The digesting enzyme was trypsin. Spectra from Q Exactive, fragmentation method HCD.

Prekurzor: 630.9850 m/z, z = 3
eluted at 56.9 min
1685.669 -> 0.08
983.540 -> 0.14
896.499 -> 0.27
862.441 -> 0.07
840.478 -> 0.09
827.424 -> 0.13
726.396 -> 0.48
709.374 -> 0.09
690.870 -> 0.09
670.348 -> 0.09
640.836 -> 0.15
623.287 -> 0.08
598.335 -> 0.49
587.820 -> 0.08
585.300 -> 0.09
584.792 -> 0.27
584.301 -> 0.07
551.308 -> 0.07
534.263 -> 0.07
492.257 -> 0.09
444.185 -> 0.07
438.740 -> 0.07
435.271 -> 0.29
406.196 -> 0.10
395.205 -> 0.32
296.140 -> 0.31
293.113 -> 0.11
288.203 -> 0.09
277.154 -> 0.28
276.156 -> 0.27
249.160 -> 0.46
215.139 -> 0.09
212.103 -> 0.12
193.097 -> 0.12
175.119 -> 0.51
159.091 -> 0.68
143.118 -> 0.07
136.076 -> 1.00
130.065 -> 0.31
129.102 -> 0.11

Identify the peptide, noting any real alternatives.
LYEQPNYSGLQYFLR
Match probability: 0.99

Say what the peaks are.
{"136.076": "immonium Y", "175.119": "y1", "212.103": "int(PN)", "249.160": "a2", "277.154": "b2", "288.203": "y2", "293.113": "int(YE)", "406.196": "b3", "435.271": "y3", "534.263": "b4", "598.335": "y4", "670.348": "y11-H2O^2+", "709.374": "y5-NH3", "726.396": "y5", "896.499": "y7", "983.540": "y8"}

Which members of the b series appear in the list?
b2, b3 and b4.

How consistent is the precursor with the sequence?
The expected m/z is 630.9843, making the error +1.0 ppm.

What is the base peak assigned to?
What appears at m/z 136.076 is immonium Y, namely the immonium ion of tyrosine.

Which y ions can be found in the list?
y1, y2, y3, y4, y5, y7 and y8.